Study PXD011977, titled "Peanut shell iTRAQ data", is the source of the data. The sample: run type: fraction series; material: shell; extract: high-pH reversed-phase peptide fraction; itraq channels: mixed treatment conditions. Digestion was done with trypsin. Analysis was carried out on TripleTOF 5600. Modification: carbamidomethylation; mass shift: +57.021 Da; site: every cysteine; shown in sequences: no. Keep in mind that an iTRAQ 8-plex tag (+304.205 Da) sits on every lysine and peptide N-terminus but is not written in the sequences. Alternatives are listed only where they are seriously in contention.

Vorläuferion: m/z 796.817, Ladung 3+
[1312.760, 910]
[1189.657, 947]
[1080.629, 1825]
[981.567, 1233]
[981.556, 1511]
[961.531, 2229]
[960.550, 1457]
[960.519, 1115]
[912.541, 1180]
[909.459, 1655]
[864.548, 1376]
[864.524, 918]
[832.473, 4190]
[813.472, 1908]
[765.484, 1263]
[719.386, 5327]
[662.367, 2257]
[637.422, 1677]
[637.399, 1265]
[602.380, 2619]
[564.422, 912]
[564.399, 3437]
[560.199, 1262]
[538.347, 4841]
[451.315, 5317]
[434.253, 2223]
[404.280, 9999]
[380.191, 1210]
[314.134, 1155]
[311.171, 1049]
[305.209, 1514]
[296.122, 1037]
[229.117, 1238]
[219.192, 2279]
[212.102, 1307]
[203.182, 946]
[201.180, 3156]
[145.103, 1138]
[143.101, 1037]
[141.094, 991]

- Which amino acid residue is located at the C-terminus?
  Lysine, i.e. K.

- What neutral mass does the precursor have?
  A neutral mass of 2387.429 Da follows from (m/z − 1.00728) × 3.

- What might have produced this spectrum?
  VPTPNVSVVDLVVQVSK
Probability: 99%

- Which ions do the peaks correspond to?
  212.102: int(PN) | 229.117: int(DL) | 305.209: cleaved tag | 311.171: int(PNV) | 404.280: b1 | 451.315: y1 | 538.347: y2 | 602.380: b3 | 637.422: y3 | 765.484: y4 | 813.472: b5 | 864.548: y5 | 912.541: b6 | 981.567: b7-H2O | 1080.629: b8-H2O | 1312.760: b10

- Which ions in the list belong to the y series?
  y1, y2, y3, y4 and y5.